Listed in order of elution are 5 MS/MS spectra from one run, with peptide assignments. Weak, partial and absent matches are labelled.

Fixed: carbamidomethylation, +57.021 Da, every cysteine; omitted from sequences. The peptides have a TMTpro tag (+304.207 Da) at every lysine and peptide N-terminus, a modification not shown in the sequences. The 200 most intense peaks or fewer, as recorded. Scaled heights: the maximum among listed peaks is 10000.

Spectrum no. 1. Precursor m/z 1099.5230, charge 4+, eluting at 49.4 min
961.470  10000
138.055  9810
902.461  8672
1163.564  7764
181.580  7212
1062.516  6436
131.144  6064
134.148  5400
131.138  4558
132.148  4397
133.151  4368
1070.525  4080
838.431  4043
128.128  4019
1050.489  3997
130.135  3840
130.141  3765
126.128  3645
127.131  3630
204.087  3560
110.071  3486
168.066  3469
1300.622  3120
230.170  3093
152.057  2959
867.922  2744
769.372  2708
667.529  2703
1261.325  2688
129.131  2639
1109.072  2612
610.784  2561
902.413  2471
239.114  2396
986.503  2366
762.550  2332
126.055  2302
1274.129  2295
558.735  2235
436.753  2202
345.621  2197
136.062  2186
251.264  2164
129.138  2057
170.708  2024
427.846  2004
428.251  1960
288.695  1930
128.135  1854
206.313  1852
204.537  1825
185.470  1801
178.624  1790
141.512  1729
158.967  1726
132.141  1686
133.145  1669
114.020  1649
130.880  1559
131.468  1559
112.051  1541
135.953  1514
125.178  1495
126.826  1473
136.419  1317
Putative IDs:
  TQSEESRPQSLQQPATSTTETPAS(ph)PAHTTPQTQSTSGR [45%]
  TQSEESRPQSLQQPATSTTET(ph)PASPAHTTPQTQSTSGR [5%]
Annotation, assuming the first: H immonium = 110.071, reporter ion = 126.128, reporter ion = 127.131, reporter ion = 128.128, reporter ion = 128.135, reporter ion = 129.131, reporter ion = 129.138, reporter ion = 130.135, reporter ion = 130.141, reporter ion = 131.138, reporter ion = 131.144, reporter ion = 132.141, reporter ion = 132.148, reporter ion = 133.145, reporter ion = 133.151, reporter ion = 134.148, y15-H3PO4^2+ = 769.372, b12^2+ = 838.431, b13^2+ = 902.461, y9 = 961.470, b15^2+ = 986.503, y10 = 1062.516, y11 = 1163.564, y12 = 1300.622

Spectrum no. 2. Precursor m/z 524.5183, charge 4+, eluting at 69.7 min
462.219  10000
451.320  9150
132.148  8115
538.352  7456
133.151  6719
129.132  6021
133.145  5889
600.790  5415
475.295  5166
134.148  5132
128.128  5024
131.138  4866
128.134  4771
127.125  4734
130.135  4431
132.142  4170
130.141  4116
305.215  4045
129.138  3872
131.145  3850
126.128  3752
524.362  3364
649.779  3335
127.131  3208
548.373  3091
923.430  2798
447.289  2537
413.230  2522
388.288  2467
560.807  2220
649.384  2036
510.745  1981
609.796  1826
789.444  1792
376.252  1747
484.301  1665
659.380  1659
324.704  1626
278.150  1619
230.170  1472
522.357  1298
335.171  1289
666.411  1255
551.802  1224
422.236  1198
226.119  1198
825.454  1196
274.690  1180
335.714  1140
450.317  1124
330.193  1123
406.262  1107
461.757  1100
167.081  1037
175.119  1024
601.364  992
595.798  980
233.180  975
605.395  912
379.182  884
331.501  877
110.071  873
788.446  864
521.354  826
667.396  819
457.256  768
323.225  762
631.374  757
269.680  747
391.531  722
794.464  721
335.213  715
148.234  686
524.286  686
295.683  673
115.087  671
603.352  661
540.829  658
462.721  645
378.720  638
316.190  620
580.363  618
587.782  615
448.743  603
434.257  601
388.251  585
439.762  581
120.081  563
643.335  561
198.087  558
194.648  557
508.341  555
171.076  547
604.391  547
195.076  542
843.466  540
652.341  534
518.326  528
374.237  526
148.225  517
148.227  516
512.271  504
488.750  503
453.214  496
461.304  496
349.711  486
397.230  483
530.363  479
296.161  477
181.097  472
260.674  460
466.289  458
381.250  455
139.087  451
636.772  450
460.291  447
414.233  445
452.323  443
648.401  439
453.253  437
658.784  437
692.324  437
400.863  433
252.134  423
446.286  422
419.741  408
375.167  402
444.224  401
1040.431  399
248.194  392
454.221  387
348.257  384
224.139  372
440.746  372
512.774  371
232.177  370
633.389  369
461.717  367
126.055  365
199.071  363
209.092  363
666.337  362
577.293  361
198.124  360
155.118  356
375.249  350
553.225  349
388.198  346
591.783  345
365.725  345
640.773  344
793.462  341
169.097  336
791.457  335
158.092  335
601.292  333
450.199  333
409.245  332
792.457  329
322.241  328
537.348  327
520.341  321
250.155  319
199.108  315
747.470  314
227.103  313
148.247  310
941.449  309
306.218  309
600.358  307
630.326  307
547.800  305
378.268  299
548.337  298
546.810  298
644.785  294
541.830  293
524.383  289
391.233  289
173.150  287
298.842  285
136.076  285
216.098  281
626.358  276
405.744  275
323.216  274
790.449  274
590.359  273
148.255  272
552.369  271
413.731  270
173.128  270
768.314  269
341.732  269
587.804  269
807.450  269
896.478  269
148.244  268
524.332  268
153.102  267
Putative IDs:
  ERS(ph)PS(ph)PPTIQSK [98%]
Annotation: reporter ion = 126.128, reporter ion = 127.125, reporter ion = 127.131, reporter ion = 128.128, reporter ion = 128.134, reporter ion = 129.132, reporter ion = 129.138, reporter ion = 130.135, reporter ion = 130.141, reporter ion = 131.138, reporter ion = 131.145, reporter ion = 132.142, reporter ion = 132.148, reporter ion = 133.145, reporter ion = 133.151, reporter ion = 134.148, y2-H2O^2+ = 260.674, y2^2+ = 269.680, internal-PPT-H2O = 278.150, b2^2+ = 295.683, internal-PPT = 296.161, whole tag = 305.215, whole tag isotope = 306.218, y3-H2O^2+ = 324.704, b3-H3PO4^2+ = 330.193, b4-H3PO4^2+ = 378.720, b3^2+ = 379.182, y4-H2O^2+ = 381.250, a1 = 406.262, internal-PPTI = 409.245, b1 = 434.257, y1 = 451.320, y1 isotope = 452.323, b5-H3PO4^2+ = 462.219, b5-H3PO4^2+ isotope = 462.721, b6-H3PO4^2+ = 510.745, y2-H2O = 520.341, y2 = 538.352, b2 = 590.359, b8-H3PO4^2+ = 609.796, y3-H2O = 648.401, y3-NH3 = 649.384, b8-H2O^2+ = 649.779, b8^2+ = 658.784, b3-H3PO4 = 659.380, b9-H3PO4^2+ = 666.337, y3 = 666.411, b5-H3PO4 = 923.430

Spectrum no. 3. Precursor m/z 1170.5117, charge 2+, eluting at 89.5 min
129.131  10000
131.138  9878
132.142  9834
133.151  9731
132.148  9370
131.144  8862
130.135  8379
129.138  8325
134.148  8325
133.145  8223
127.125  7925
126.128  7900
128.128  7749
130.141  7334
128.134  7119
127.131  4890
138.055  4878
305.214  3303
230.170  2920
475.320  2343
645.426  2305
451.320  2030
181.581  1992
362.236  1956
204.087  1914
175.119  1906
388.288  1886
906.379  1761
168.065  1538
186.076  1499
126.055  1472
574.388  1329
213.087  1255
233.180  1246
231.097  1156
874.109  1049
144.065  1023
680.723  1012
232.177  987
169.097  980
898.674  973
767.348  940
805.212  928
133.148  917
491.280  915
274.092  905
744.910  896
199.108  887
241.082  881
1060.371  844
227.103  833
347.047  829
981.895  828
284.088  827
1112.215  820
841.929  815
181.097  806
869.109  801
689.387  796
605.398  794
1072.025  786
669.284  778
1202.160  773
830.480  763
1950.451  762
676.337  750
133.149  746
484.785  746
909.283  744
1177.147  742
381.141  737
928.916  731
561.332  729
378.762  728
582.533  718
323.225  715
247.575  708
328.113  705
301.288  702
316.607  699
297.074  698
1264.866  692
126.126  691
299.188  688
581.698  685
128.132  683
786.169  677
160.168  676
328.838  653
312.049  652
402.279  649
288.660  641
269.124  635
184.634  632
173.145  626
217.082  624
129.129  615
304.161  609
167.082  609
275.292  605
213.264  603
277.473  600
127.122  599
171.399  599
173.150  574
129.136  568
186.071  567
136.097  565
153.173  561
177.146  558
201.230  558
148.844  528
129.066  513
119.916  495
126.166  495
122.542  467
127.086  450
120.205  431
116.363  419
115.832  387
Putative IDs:
  GLVAAYS(ph)GESDSEEEQER [60%]
  GLVAAY(ph)SGESDSEEEQER [20%]
  GLVAAYSGES(ph)DSEEEQER [5%]
Annotation, assuming the first: reporter ion = 126.126, reporter ion = 126.128, reporter ion = 127.122, reporter ion = 127.125, reporter ion = 127.131, reporter ion = 128.128, reporter ion = 128.132, reporter ion = 128.134, reporter ion = 129.129, reporter ion = 129.131, reporter ion = 129.136, reporter ion = 129.138, reporter ion = 130.135, reporter ion = 130.141, reporter ion = 131.138, reporter ion = 131.144, reporter ion = 132.142, reporter ion = 132.148, reporter ion = 133.145, reporter ion = 133.148, reporter ion = 133.149, reporter ion = 133.151, reporter ion = 134.148, y1 = 175.119, y2 = 304.161, whole tag = 305.214, b1 = 362.236, b2 = 475.320, b3 = 574.388, b4 = 645.426, y7 = 906.379

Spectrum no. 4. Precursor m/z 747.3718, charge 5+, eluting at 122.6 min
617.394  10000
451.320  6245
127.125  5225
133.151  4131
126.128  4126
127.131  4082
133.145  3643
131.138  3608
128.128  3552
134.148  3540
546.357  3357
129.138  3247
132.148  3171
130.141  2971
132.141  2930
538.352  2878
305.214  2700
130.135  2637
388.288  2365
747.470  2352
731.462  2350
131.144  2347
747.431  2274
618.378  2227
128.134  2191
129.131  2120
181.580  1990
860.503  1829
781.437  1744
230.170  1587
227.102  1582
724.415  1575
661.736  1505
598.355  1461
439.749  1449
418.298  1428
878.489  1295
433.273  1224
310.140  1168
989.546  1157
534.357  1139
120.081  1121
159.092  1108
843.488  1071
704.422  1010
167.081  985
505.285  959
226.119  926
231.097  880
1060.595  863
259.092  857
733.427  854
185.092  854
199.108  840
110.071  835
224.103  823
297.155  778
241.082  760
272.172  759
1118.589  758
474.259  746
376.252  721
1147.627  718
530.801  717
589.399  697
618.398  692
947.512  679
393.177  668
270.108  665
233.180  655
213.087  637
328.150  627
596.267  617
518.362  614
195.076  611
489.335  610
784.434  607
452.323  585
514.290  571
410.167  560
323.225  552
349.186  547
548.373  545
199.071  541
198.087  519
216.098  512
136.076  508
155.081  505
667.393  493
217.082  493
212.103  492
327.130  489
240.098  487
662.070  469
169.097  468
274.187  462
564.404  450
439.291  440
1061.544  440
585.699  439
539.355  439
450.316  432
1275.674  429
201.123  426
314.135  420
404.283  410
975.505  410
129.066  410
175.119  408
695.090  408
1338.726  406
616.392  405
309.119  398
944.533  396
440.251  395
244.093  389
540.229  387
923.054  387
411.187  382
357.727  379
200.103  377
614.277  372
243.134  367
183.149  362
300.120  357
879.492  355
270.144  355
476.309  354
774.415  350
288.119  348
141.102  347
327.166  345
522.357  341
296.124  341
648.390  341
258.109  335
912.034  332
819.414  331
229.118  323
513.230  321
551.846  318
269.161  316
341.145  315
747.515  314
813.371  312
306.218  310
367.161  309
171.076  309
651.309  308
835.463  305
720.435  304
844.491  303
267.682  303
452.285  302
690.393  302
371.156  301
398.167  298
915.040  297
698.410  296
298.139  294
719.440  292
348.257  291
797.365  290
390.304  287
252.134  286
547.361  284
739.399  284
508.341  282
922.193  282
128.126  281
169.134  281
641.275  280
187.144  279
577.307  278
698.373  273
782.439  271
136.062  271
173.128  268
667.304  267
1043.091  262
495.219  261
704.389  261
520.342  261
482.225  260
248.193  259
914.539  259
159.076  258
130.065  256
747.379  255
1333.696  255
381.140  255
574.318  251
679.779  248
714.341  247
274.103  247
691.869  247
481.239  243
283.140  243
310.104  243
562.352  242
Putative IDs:
  AGLAPETTETPAGASETAQATDLSLS(ph)PGGESK [99%]
Annotation: reporter ion = 126.128, reporter ion = 127.125, reporter ion = 127.131, reporter ion = 128.126, reporter ion = 128.128, reporter ion = 128.134, reporter ion = 129.131, reporter ion = 129.138, reporter ion = 130.135, reporter ion = 130.141, reporter ion = 131.138, reporter ion = 131.144, reporter ion = 132.141, reporter ion = 132.148, reporter ion = 133.145, reporter ion = 133.151, reporter ion = 134.148, internal-GAS-H2O = 198.087, internal-AGA = 200.103, internal-PGG = 212.103, internal-GAS = 216.098, internal-PAG = 226.119, internal-GGE = 244.093, internal-TPA-H2O = 252.134, internal-ASE-H2O = 270.108, internal-TPA = 270.144, internal-GES = 274.103, internal-ASE = 288.119, internal-PAGA = 297.155, internal-APE = 298.139, whole tag = 305.214, whole tag isotope = 306.218, internal-PET-H2O = 310.140, internal-TPAG = 327.166, internal-PET = 328.150, internal-PGGE = 341.145, a1 = 348.257, b1 = 376.252, b2 = 433.273, y6^2+ = 439.749, y6^2+ isotope = 440.251, y1 = 451.320, y1 isotope = 452.323, y7-H3PO4^2+ = 474.259, internal-PAGASE = 513.230, a3 = 518.362, y2-H2O = 520.342, y8-H3PO4^2+ = 530.801, y2 = 538.352, y2 isotope = 539.355, b3 = 546.357, b3 isotope = 547.361, y9-H3PO4^2+ = 574.318, a4 = 589.399, b4 = 617.394, b4 isotope = 618.398, y3 = 667.393, y4 = 724.415, y13-H3PO4^2+ = 774.415, y5 = 781.437, y5 isotope = 782.439, b6 = 843.488, b6 isotope = 844.491, y6 = 878.489, y6 isotope = 879.492, b7 = 944.533, y7-H3PO4 = 947.512, y8-H3PO4 = 1060.595, y9-H3PO4 = 1147.627, b10 = 1275.674

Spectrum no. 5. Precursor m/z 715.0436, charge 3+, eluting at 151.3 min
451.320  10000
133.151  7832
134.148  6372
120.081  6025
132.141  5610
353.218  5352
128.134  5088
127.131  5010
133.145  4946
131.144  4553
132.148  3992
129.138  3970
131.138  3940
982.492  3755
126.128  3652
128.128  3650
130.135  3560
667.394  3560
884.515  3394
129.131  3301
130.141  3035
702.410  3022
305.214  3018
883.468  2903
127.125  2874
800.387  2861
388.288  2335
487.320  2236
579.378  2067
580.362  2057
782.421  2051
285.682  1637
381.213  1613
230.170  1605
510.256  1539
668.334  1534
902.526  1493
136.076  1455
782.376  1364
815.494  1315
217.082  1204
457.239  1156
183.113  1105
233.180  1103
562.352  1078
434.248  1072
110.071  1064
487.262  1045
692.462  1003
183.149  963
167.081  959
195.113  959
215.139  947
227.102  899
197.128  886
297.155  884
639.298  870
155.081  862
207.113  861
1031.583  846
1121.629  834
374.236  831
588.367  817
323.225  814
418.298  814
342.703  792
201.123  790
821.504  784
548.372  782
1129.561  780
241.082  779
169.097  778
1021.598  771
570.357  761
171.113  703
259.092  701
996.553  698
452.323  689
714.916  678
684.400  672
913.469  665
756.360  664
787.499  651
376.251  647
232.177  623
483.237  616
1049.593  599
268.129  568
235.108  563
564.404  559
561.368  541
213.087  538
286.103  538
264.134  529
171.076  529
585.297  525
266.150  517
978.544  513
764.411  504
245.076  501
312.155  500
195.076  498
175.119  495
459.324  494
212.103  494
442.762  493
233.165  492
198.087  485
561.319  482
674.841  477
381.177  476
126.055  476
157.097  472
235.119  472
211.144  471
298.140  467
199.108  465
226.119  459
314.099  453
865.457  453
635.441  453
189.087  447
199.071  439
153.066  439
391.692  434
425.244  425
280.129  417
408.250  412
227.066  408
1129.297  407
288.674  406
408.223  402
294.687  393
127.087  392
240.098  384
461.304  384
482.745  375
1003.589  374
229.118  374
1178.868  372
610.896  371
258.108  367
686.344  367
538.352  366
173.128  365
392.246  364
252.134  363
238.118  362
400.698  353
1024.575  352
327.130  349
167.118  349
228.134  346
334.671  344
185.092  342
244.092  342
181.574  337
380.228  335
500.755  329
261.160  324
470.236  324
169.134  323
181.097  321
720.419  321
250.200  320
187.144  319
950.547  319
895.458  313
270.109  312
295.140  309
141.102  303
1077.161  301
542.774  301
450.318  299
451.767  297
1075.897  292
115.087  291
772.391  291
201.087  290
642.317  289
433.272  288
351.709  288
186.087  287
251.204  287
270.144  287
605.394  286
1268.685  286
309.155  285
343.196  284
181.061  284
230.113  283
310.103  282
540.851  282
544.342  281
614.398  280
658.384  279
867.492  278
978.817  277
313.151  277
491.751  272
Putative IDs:
  S(ph)LTNLSFLTDSEK [98%]
Annotation: F immonium = 120.081, reporter ion = 126.128, reporter ion = 127.125, reporter ion = 127.131, reporter ion = 128.128, reporter ion = 128.134, reporter ion = 129.131, reporter ion = 129.138, reporter ion = 130.135, reporter ion = 130.141, reporter ion = 131.138, reporter ion = 131.144, reporter ion = 132.141, reporter ion = 132.148, reporter ion = 133.145, reporter ion = 133.151, reporter ion = 134.148, internal-LS-CO = 173.128, internal-LS-H2O = 183.113, internal-LT-CO = 187.144, internal-TD-CO = 189.087, internal-LT-H2O = 197.128, internal-TD-H2O = 199.071, internal-LS = 201.123, internal-SF-CO = 207.113, internal-LT = 215.139, internal-TD = 217.082, internal-NL = 228.134, internal-FL-CO = 233.165, internal-SF = 235.108, internal-FL = 261.160, whole tag = 305.214, y1 = 451.320, y1 isotope = 452.323, b2-H3PO4 = 487.320, y2-H2O = 562.352, y2 = 580.362, b2 = 585.297, b3-H3PO4 = 588.367, y3 = 667.394, b3-H2O = 668.334, b3 = 686.344, b4-H3PO4 = 702.410, y4-H2O = 764.411, a4 = 772.391, b4-H2O = 782.376, y4 = 782.421, b4 = 800.387, b5-H3PO4 = 815.494, y5-H2O = 865.457, y5 = 883.468, b5-H2O = 895.458, b6-H3PO4 = 902.526, b5 = 913.469, y6-H2O = 978.544, b6-H2O = 982.492, y6 = 996.553, b7-H3PO4 = 1049.593, b7-H2O = 1129.561

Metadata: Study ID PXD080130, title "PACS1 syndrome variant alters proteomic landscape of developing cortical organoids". The sample was obtained from Homo sapiens. Conditions of this sample: material: cortical organoids. The proteins had been digested by trypsin. Precursors were fragmented using HCD; instrument: Orbitrap Fusion Lumos.